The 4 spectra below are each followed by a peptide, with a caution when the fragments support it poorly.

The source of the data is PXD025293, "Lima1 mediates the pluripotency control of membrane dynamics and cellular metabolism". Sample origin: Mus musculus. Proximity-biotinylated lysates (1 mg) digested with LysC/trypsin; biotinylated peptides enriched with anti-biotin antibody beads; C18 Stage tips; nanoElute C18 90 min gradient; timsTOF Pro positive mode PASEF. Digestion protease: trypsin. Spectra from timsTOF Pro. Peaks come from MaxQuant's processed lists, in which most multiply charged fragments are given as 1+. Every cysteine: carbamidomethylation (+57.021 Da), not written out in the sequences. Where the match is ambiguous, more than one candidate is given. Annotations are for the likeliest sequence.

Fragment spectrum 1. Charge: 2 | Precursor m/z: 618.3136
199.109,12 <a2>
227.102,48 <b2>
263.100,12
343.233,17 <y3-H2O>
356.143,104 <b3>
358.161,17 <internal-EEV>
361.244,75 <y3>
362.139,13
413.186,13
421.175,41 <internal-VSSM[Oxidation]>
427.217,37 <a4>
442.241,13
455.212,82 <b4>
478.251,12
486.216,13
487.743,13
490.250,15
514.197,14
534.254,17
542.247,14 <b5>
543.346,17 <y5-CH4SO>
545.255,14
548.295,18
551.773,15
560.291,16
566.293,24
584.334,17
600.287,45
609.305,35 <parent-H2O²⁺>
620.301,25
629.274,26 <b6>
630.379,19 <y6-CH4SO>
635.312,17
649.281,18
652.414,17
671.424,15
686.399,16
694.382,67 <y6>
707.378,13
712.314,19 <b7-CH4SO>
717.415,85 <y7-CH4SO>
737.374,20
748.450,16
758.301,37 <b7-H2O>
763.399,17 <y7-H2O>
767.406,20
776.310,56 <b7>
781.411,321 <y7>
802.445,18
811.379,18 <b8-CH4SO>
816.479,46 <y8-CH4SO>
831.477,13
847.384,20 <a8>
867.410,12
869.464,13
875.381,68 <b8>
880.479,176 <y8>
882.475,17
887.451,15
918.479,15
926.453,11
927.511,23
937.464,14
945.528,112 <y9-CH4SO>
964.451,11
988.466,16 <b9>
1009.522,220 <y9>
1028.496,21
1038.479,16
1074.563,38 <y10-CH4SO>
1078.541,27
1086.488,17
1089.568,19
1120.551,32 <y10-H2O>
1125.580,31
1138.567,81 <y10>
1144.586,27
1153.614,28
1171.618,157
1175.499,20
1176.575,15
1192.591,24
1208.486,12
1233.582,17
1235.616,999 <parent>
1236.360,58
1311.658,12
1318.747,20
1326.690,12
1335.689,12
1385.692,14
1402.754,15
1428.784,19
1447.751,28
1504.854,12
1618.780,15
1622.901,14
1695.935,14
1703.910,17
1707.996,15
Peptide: PEEVSSM[Oxidation]VLTK
P(correct): 99%
Also possible: none close
Mass error: +0.9 ppm
Taxon: Mus musculus
Measured neutral mass: 1234.613 Da

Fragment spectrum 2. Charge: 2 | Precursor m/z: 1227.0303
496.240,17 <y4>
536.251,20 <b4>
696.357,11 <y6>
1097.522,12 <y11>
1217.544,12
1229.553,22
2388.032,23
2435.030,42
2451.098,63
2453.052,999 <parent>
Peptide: FM[Oxidation]IQGGDFSNQN[Deamidated]GTGGESIYGEK
P(correct): 45%
Also possible: FM[Oxidation]IQGGDFSN[Deamidated]QNGTGGESIYGEK (10%)
Positional isomers that this scan does not fully resolve.
Measured neutral mass: 2452.046 Da

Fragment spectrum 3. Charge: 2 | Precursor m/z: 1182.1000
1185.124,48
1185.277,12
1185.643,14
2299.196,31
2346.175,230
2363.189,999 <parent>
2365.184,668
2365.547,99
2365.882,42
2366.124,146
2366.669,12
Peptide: QGFQLTHSLGGGTGSGM[Oxidation]GTLLISK
P(correct): 55%
Also possible: none close
Measured neutral mass: 2362.185 Da

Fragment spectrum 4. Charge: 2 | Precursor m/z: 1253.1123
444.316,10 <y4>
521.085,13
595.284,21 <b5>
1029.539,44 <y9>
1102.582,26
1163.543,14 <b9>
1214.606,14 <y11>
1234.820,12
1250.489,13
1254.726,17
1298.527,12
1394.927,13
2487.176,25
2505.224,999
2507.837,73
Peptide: NFSVFYYEIQNAPEQACLLAK
P(correct): 90%
Also possible: none close
Mass error: +2.2 ppm
Taxon: Mus musculus
Measured neutral mass: 2504.210 Da